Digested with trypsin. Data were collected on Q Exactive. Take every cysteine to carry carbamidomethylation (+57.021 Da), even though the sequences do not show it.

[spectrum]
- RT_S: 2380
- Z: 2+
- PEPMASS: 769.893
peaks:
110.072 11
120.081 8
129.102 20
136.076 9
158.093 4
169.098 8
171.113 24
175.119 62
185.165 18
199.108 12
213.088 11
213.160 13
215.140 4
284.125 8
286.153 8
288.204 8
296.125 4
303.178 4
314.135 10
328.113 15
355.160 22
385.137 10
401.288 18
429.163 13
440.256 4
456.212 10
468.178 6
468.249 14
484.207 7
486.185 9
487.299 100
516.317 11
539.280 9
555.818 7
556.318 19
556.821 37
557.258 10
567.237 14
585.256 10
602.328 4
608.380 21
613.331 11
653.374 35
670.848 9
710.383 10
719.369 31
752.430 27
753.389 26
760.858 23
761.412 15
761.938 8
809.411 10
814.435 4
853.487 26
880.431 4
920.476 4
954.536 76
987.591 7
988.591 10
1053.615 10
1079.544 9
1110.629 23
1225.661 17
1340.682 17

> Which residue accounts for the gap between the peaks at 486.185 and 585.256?
That is a gap of 99.071, so it matches valine (V) (residue mass 99.068).

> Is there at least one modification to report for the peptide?
No.

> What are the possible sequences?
{"TPDDGVTTVHDLIR": "confident"}

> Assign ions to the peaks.
y1 +R at 175.119; y2 +I at 288.204; y3 +L at 401.288; y4 +D at 516.317; y5 +H at 653.374; y7 +TV at 853.487; y8 +T at 954.536; y9 +V at 1053.615; y10 +G at 1110.629; y10(2+) at 555.818; y11 +D at 1225.661; y11(2+) at 613.331; y12 +D at 1340.682; y12(2+) at 670.848; y13(2+) +P at 719.369; b2 +TP at 199.108; b3 +D at 314.135; b4 +D at 429.163; b5 +G at 486.185; b6 +V at 585.256; y1-NH3 at 158.093; b3-H2O at 296.125; b5-H2O at 468.178; b6-H2O at 567.237; a2 at 171.113; a6 at 557.258; int. PD at 213.088; int. PDD at 328.113; int. PDDG at 385.137; int. PDDGV at 484.207; imm. H at 110.072

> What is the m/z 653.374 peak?
The ion y5 accounts for m/z 653.374: the last 5 residues (HDLIR), charge 1+.

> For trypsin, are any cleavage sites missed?
No missed sites.

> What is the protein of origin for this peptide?
Glutamate--tRNA ligase (gltX, Q0RF57), residues 142 to 155.